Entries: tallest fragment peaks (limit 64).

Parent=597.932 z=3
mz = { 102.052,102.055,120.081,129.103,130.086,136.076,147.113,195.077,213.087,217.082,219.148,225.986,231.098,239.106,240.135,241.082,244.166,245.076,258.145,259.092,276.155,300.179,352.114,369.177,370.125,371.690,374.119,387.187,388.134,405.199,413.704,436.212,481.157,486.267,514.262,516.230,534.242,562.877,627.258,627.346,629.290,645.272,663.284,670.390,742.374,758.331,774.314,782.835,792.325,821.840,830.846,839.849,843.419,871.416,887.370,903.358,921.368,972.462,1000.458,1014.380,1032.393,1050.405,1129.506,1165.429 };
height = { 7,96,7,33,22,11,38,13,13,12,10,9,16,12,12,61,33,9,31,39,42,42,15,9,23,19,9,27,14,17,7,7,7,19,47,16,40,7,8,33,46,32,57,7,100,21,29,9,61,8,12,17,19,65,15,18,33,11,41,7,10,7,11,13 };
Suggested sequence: IDREIDEEEEEEEK
Probability correct: 99%
Other contenders: none found
Bonds covered: 11 of 13
Interpreted peaks: 102.055 (immonium E), 129.103 (y1-H2O), 130.086 (y1-NH3), 147.113 (y1), 217.082 (internal DE-CO), 231.098 (internal EE-CO), 241.082 (internal EE-H2O), 245.076 (internal DE), 258.145 (y2-H2O), 259.092 (internal EE), 276.155 (y2), 370.125 (internal EEE-H2O), 371.690 (b6^2), 374.119 (internal DEE), 387.187 (y3-H2O), 388.134 (internal EEE), 405.199 (y3), 436.212 (b7^2), 486.267 (a4), 514.262 (b4), 516.230 (y4-H2O), 534.242 (y4), 627.346 (b5), 645.272 (y5-H2O), 663.284 (y5), 742.374 (b6), 774.314 (y6-H2O), 792.325 (y6), 830.846 (y13-H2O^2), 839.849 (y13^2), 843.419 (a7), 871.416 (b7), 903.358 (y7-H2O), 921.368 (y7), 972.462 (a8), 1000.458 (b8), 1032.393 (y8-H2O), 1050.405 (y8), 1129.506 (b9), 1165.429 (y9)

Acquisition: Sample details: organism: Arabidopsis thaliana; strain: Col-0; material: purified chloroplasts from rosette leaves; time: about 9 weeks after sowing; medium: potting mix, short day (10 h light); extract: PreOmics iST lysis, S-trap tryptic digest. The peptides result from digestion with trypsin. Measured on Q Exactive HF (HCD).